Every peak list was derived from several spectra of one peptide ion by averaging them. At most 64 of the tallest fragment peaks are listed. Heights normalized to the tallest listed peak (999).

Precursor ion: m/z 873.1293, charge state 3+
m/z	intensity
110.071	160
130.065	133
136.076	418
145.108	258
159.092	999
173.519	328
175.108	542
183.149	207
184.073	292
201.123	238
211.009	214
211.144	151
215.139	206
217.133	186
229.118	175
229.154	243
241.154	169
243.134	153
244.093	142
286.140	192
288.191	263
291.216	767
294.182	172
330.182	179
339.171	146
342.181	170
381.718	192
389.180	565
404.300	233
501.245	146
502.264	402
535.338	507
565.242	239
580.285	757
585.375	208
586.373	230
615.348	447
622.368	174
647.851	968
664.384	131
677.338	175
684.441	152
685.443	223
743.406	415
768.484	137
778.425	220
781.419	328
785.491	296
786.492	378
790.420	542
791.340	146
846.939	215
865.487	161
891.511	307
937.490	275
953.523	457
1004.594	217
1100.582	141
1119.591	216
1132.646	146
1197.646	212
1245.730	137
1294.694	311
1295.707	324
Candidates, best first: {"[iTRAQ4plex]-FSSNPIFLSWPPFPSFSPFK[iTRAQ4plex]": "almost certain"}
PTMs: an iTRAQ 4-plex tag on the N-terminus and an iTRAQ 4-plex tag on K20
Theoretical neutral mass: 2616.3661 Da
Intensity explained: 39%
Fragment annotation:
291.216 → y1
535.338 → y3
622.368 → y4
953.523 → y7
1100.582 → y8
1197.646 → y9
1294.694 → y10
647.851 → y10++
580.285 → b4
677.338 → b5
790.420 → b6
937.490 → b7
1119.591 → b9-H2O
342.181 → int(PPF)
159.092 → W immonium
145.108 → intact tag
1295.707 → y10 isotope

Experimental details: organism=Plasmodium falciparum. Peptides were fragmented with HCD.